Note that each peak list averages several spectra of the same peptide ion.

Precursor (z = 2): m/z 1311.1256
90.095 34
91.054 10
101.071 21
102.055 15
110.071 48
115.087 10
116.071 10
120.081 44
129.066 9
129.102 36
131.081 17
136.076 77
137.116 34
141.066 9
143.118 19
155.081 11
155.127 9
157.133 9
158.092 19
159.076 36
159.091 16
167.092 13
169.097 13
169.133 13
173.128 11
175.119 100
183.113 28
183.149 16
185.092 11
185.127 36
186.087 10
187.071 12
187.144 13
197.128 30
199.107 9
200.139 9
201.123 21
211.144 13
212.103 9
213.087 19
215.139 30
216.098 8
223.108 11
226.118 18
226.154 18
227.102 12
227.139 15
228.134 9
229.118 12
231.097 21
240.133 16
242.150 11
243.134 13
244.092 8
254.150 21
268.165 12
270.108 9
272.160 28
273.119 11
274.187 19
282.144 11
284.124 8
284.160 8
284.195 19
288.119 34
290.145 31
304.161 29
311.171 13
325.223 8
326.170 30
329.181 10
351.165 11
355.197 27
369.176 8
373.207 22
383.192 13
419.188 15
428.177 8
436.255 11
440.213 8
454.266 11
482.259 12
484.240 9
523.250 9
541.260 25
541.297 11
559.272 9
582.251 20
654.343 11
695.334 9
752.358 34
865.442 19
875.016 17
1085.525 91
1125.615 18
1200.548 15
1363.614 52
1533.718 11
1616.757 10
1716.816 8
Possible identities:
1) SALTEGLEVM(cam)GIYDGYLGLYEDR (secure, 98%)
Elemental formula: C116H177N27O40S
Monoisotopic mass: 2620.2367 Da
Bond coverage: 15 of 22
Protein match: ATP-dependent 6-phosphofructokinase isozyme 1 (pfkA, P0A796)
Residues the ladder does not order: S1-A2, E5-G6, L7-M10, G11-I12, G15-Y16
Peaks accounted for:
immonium E 102.055
a2 131.081
immonium Y 136.076
b2-H2O 141.066
y1-NH3 158.092
b2 159.076
y1 175.119
b3-H2O 254.150
internal TEG-H2O 270.108
b3 272.160
y2-NH3 273.119
internal LGL 284.195
internal TEG 288.119
y2 290.145
b4-H2O 355.197
b4 373.207
y3 419.188
b5-H2O 484.240
b6-H2O 541.260
b6 559.272
y4 582.251
b7-H2O 654.343
y5 695.334
y6 752.358
y7 865.442
y9 1085.525
y10 1200.548
y11 1363.614
y13 1533.718

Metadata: Sample: Escherichia coli. Frag. method: HCD.